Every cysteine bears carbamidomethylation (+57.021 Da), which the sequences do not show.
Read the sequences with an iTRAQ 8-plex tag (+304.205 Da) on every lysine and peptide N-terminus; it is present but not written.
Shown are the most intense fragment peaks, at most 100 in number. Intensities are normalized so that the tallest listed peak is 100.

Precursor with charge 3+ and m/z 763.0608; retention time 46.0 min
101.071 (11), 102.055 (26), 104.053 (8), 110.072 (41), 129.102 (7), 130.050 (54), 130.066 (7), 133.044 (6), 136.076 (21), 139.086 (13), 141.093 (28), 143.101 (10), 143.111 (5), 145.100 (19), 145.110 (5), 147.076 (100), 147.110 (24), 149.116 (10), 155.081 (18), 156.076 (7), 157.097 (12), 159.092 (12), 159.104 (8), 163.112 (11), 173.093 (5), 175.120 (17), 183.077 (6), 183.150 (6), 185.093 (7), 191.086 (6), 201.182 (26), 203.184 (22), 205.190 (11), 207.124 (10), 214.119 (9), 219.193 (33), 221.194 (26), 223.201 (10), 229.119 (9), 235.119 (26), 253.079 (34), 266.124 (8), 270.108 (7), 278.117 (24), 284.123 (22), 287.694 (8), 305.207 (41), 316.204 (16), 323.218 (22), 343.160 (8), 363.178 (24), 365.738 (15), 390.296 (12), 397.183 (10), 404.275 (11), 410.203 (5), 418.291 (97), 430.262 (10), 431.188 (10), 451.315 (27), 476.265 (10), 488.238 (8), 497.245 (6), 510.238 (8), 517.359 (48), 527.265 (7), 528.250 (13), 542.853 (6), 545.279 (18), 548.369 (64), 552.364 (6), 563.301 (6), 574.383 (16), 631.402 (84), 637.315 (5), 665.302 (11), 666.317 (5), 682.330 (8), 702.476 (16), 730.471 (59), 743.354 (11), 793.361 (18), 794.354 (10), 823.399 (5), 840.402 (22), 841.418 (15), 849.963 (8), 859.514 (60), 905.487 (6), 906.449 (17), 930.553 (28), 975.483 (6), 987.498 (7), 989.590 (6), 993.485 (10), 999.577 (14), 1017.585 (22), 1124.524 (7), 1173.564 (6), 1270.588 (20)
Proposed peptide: IVGGVEASPGEFPHQISMQ [0.99]
Calculated monoisotopic mass: 2286.1621 Da | Precursor mass error: -0.7 ppm | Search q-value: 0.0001 | Precursor neutral mass: 2286.161 Da
Fragment matches: y1 = 147.076, y2 = 278.117, y6 = 743.354, y7 = 840.402, y11 = 1270.588, b1 = 418.291, b2 = 517.359, b3 = 574.383, b4 = 631.402, b5 = 730.471, b6 = 859.514, b7 = 930.553, b8 = 1017.585, b15^2 = 905.487, y1-17 = 130.050, y6-18^2 = 363.178, b8-18 = 999.577, a1 = 390.296, a5 = 702.476, a8 = 989.590, int(VG-28) = 129.102, int(PG) = 155.081, int(VG) = 157.097, int(SP) = 185.093, int(PH-28) = 207.124, int(VGG) = 214.119, int(VE) = 229.119, int(PH) = 235.119, int(HQ) = 266.124, int(PGE) = 284.123, int(GGVE) = 343.160, int(PGEF) = 431.188, int(PGEFPH) = 665.302, immonium Q = 101.071, immonium E = 102.055, immonium M = 104.053, immonium H = 110.072

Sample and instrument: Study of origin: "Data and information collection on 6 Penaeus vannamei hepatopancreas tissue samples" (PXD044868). The sample material stems from Penaeus vannamei. Recorded for this sample: material: hepatopancreas; treatment: white spot syndrome virus infection; time: 12 h post infection. Cleaved with trypsin. Spectra from Q Exactive HF.